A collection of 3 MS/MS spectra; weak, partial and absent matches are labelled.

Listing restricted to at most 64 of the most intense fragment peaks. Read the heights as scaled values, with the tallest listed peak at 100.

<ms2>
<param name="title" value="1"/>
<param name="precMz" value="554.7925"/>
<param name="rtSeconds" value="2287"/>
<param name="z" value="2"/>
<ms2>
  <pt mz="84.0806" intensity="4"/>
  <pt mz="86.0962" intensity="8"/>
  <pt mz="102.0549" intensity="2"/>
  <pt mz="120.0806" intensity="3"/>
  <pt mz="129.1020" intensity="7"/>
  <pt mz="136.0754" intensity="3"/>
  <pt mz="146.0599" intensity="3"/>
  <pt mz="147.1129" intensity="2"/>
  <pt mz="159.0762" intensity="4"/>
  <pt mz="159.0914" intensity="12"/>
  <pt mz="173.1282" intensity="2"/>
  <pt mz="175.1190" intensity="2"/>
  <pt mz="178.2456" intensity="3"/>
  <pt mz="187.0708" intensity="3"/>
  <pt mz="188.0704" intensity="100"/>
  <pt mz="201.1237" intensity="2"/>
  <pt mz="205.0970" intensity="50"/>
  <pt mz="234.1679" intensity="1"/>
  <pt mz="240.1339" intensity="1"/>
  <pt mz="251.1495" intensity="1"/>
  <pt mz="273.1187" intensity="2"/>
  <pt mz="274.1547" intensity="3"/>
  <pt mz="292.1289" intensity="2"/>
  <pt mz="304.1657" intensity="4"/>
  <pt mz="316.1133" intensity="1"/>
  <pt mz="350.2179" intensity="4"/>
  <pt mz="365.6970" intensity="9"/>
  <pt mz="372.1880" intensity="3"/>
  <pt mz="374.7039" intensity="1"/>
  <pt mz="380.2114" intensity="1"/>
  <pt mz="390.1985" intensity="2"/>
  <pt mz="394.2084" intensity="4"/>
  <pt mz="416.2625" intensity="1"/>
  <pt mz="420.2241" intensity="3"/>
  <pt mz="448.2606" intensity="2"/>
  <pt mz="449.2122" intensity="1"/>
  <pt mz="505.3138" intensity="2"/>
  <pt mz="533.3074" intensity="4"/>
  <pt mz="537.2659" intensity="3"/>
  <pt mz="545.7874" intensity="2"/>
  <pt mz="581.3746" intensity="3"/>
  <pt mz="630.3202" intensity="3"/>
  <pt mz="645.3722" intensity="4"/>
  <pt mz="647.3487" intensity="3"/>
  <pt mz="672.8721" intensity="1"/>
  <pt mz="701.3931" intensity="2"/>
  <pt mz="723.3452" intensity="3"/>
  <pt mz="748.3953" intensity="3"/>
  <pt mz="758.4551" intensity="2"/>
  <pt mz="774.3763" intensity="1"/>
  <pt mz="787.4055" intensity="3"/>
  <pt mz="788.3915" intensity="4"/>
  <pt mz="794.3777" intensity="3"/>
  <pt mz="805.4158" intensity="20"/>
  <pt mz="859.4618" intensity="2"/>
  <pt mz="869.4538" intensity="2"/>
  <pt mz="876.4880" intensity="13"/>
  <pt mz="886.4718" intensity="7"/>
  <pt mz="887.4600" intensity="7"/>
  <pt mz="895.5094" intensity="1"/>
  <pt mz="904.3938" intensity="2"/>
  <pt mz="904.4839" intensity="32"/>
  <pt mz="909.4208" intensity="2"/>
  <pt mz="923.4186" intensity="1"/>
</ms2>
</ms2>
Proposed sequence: KAGYLNTGVW
Posterior probability: 99%
Peak identities: 205.0970 (y1) | 904.4839 (b9) | 805.4158 (b8) | 876.4880 (a9) | 159.0914 (imm(W)) | 365.6970 (b7-18(2+)) | 86.0962 (imm(L/I)) | 887.4600 (b9-17) | 886.4718 (b9-18) | 533.3074 (b5) | 84.0806 (imm(K-17)) | 788.3915 (b8-17) | 159.0762 (internal-TG) | 394.2084 (b8-18(2+)) | 304.1657 (y2) | 787.4055 (b8-18) | 748.3953 (b7) | 136.0754 (imm(Y)) | 647.3487 (b6) | 630.3202 (b6-17) | 372.1880 (internal-NTGV) | 420.2241 (b4) | 273.1187 (internal-NTG) | 292.1289 (internal-AGY) | 505.3138 (a5) | 545.7874 (precursor-18(2+)) | 240.1339 (b3-17) | 374.7039 (b7(2+))

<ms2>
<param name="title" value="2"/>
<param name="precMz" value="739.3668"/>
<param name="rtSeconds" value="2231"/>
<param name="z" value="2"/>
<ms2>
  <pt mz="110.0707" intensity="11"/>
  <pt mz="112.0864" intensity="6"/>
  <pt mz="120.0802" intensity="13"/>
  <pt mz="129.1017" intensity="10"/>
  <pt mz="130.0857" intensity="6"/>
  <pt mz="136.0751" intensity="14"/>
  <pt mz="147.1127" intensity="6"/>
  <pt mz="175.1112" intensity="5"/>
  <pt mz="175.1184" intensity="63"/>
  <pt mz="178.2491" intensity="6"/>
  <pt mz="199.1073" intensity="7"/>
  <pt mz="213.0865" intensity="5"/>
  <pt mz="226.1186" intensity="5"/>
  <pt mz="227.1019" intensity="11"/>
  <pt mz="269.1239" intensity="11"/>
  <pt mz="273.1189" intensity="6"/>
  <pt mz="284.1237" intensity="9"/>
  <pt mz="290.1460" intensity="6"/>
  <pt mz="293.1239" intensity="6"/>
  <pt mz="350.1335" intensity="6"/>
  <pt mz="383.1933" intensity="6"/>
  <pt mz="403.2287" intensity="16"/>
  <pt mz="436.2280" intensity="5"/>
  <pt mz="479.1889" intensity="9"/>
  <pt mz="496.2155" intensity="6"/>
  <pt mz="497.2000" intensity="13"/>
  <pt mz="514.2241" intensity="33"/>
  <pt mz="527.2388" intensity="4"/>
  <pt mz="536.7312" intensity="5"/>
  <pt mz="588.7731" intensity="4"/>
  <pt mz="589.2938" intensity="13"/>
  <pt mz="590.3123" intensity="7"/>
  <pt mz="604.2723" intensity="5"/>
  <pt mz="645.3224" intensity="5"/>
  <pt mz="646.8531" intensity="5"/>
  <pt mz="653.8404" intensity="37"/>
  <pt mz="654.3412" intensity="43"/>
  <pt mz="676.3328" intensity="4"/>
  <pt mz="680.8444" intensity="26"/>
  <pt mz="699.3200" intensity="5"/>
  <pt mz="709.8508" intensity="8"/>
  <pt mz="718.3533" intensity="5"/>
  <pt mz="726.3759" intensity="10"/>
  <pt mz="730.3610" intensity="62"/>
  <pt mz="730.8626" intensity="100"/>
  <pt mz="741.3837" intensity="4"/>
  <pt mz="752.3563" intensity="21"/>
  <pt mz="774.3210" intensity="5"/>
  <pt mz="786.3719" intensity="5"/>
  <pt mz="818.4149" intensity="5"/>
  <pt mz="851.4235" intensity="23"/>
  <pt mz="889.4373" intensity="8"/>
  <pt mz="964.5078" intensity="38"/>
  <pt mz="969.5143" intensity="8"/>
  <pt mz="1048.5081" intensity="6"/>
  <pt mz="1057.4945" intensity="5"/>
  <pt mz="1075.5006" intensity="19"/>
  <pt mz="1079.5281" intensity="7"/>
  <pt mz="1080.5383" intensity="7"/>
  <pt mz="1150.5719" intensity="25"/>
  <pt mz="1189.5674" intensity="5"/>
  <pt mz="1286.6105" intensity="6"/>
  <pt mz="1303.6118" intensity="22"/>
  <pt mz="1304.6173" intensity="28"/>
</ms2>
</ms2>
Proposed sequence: [Acetyl]-ERADIVYGEIDR
Posterior probability: 65%
Peak identities: 730.8626 (precursor-18(2+) M+1) | 175.1184 (y1) | 730.3610 (precursor-18(2+)) | 654.3412 (y11(2+) M+1) | 964.5078 (y8) | 653.8404 (y11(2+)) | 514.2241 (b4) | 1304.6173 (b11 M+1) | 1150.5719 (y10) | 851.4235 (y7) | 1303.6118 (b11) | 752.3563 (y6) | 1075.5006 (b9) | 403.2287 (y3) | 136.0751 (imm(Y)) | 589.2938 (y5) | 497.2000 (b4-17) | 726.3759 (b6) | 889.4373 (b7) | 1080.5383 (y9 M+1) | 1079.5281 (y9) | 290.1460 (y2) | 112.0864 (imm(R-17)) | 496.2155 (b4-18) | 273.1189 (y2-17) | 350.1335 (internal-YGE) | 1057.4945 (b9-18) | 645.3224 (y11-17(2+))

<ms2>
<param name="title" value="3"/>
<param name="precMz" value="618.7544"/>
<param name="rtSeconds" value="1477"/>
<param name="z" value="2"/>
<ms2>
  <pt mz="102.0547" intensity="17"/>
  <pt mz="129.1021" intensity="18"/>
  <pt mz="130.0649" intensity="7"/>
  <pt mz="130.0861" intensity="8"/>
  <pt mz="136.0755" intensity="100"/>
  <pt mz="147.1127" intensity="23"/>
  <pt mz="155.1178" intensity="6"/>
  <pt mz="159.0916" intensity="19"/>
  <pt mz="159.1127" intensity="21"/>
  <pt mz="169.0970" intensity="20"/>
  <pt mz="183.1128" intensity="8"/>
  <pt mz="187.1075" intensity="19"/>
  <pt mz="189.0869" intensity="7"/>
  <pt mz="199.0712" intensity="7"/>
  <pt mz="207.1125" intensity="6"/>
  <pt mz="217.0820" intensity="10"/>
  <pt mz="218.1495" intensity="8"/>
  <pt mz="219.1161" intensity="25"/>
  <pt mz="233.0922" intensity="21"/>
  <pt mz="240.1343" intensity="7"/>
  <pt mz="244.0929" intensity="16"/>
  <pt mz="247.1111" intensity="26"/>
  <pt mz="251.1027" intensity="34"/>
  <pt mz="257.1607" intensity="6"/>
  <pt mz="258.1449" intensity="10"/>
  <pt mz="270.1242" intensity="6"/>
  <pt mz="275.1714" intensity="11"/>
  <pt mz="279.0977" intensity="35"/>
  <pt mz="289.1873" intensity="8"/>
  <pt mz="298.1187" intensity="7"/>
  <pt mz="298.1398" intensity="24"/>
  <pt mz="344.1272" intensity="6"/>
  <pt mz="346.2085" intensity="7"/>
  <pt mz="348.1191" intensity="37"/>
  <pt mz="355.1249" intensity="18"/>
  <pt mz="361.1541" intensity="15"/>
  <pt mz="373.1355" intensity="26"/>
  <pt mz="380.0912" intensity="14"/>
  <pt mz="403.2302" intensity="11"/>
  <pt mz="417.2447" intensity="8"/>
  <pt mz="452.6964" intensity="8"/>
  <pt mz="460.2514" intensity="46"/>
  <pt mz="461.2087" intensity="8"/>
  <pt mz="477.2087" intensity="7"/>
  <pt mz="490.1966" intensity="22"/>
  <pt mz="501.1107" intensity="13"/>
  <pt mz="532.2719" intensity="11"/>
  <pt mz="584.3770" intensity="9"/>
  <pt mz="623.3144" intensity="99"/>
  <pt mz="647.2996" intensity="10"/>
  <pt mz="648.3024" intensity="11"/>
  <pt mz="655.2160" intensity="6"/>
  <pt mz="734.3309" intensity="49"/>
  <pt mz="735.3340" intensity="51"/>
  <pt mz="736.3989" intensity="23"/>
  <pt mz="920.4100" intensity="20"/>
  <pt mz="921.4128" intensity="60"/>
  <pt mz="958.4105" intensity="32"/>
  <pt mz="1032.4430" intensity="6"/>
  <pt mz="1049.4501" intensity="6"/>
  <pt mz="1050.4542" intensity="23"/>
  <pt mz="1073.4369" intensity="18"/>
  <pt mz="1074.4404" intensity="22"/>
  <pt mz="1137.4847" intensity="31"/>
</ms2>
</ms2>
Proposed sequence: YDC[Cysteinyl]IYGGAQK
Posterior probability: 90%
Peak identities: 136.0755 (imm(Y)) | 623.3144 (y6) | 460.2514 (y5) | 279.0977 (b2) | 251.1027 (a2) | 958.4105 (y8) | 736.3989 (y7) | 147.1127 (y1) | 1074.4404 (y9 M+1) | 129.1021 (y1-18) | 1073.4369 (y9) | 501.1107 (b3) | 403.2302 (y4) | 275.1714 (y2) | 258.1449 (y2-17) | 130.0861 (y1-17) | 346.2085 (y3) | 257.1607 (y2-18)

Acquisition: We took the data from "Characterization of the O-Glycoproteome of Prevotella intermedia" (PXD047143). This one is from Prevotella intermedia ATCC 25611 = DSM 20706. The sample: strain: ATCC 25611. The proteins were cleaved with trypsin. The mass spectrometer used for acquisition was Orbitrap Fusion Lumos.